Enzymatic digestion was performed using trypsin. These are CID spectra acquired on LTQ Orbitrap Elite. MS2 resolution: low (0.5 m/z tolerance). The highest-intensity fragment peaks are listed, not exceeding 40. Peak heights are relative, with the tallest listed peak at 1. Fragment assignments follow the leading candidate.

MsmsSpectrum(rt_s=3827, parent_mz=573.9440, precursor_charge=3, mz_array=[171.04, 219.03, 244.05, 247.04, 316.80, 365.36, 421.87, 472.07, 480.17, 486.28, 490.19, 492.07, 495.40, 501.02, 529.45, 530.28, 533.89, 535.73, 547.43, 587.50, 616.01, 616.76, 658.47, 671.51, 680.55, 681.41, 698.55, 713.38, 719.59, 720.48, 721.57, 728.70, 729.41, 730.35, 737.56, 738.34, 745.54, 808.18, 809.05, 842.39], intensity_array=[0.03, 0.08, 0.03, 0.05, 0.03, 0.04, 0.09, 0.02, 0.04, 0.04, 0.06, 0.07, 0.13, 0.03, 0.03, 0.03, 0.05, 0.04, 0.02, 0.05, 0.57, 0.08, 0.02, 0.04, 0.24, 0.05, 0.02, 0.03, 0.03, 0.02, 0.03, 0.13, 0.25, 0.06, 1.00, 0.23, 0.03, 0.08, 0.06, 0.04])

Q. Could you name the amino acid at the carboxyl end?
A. Lysine (K).

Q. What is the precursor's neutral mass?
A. Subtract 1.00728 from the m/z and multiply the result by 3: 1718.810 Da.

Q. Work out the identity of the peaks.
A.
ion	m/z
a2	219.03
b2	247.04
y7++	421.87
b4	490.19
y4 or y8++	495.40
y10++	587.50
y11++	616.01
y12++	680.55
y13-H2O++ or y13-NH3++	728.70
y6	729.41
y6 isotope	730.35
y13++	737.56
y7	842.39

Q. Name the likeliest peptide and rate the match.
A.
* DMNEGALFLPHFNSK (prob. 99%)